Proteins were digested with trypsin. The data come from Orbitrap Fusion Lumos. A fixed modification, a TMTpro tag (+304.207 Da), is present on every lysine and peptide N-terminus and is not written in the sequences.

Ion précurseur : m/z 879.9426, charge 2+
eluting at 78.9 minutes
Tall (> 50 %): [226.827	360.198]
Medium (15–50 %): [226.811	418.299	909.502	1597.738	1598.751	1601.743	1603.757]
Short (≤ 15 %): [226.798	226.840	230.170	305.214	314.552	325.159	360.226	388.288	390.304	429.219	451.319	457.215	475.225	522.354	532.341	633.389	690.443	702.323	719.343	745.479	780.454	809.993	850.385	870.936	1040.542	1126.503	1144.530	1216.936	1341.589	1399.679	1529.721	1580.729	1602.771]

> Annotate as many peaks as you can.
- y3 +GQR, 360.198
- y4 +N[+0.9840], 475.225
- y6 +PF, 719.343
- y7 +M, 850.385
- y9 +FE, 1126.503
- y11 +NT, 1341.589
- b1 +I, 418.299
- b2 +N, 532.341
- b3 +T, 633.389
- b4 +F, 780.454
- b5 +E, 909.502
- b6 +M, 1040.542
- b9 +PFN[+0.9840], 1399.679
- y4-H2O, 457.215
- y6-NH3, 702.323
- a1, 390.304
- parent-H2O 2+, 870.936
- whole tag, 305.214

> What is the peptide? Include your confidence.
INTFEMPFN[+0.9840]GQR
Estimated probability: 99%

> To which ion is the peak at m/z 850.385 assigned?
m/z 850.385, ion y7, the last 7 residues (MPFNGQR), charge 1+.

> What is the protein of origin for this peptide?
Heptosyltransferase (Bd2366, Q6MKM2), residues 135 to 146.